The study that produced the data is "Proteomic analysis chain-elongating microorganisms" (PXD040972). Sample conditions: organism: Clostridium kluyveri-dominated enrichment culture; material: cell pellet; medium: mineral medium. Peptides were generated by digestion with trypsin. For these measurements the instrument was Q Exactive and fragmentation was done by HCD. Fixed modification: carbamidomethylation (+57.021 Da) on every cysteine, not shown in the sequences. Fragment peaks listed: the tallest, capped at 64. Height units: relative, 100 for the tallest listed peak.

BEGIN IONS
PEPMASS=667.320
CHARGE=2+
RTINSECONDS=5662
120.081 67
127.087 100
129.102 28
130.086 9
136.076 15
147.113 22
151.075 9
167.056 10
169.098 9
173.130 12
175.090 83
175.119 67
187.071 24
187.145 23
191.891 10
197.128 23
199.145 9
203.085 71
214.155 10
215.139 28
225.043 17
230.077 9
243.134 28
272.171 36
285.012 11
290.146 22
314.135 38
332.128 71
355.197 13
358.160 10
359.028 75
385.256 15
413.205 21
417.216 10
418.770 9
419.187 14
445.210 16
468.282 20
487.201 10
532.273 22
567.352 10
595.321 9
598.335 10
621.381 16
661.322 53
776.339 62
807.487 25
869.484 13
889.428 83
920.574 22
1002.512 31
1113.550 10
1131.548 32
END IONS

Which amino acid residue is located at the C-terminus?
Arginine [R].

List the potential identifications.
AMEIIDEIEDR
Confidence: 99%

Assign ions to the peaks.
a2 = 175.090, y1 = 175.119, b2 = 203.085, EI-CO internal = 215.139, EI internal = 243.134, y2 = 290.146, b3 = 332.128, IDE internal = 358.160, a4 = 417.216, y3 = 419.187, b4 = 445.210, DEIE internal = 487.201, y4 = 532.273, y5 = 661.322, y6 = 776.339, y7 = 889.428, y8 = 1002.512, y9-H2O = 1113.550, y9 = 1131.548

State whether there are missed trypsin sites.
It has none.